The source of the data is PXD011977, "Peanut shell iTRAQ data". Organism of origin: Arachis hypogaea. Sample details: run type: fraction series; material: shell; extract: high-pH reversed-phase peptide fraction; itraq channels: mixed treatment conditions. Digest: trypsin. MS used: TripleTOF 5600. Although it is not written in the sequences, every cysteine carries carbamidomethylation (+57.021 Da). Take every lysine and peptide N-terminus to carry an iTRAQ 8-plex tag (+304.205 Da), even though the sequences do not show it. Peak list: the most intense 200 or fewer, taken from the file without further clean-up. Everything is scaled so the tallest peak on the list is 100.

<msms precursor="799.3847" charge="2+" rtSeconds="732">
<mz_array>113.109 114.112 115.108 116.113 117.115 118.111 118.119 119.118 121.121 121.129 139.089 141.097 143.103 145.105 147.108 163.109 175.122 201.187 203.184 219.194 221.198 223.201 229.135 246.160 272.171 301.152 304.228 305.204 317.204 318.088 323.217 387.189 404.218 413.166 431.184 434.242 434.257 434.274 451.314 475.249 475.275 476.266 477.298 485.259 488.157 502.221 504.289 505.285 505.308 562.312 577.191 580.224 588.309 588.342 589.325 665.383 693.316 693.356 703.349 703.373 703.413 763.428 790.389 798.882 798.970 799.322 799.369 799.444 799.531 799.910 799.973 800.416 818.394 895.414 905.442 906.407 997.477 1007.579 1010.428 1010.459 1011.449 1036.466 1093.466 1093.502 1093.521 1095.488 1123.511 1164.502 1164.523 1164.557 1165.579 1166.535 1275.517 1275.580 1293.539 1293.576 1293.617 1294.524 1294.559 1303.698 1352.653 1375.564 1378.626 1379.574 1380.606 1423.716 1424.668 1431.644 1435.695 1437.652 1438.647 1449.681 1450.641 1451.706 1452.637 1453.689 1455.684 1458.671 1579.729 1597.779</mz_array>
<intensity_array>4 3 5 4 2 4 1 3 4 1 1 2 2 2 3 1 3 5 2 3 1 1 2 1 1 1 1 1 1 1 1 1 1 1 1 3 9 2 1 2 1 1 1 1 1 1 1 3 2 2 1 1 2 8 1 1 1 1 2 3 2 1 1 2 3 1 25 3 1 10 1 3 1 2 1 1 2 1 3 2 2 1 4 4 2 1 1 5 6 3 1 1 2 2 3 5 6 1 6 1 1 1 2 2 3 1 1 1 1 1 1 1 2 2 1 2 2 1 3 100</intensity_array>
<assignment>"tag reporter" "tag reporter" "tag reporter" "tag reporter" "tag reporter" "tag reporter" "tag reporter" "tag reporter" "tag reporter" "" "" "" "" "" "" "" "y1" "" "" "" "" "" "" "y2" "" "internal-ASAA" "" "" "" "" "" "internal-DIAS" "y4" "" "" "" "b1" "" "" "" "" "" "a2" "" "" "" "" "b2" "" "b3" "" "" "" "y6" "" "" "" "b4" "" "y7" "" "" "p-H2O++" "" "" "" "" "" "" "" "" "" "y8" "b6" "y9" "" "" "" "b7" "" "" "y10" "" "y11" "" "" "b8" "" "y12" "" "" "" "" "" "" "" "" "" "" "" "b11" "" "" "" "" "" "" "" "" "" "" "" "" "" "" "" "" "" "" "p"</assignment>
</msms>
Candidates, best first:
* EAGMSDDIASAAR (0.99)
Elemental formula: C57[13C]7H108N19[15N]O25S | Error: -10.8 ppm | Share of listed intensity explained: 50%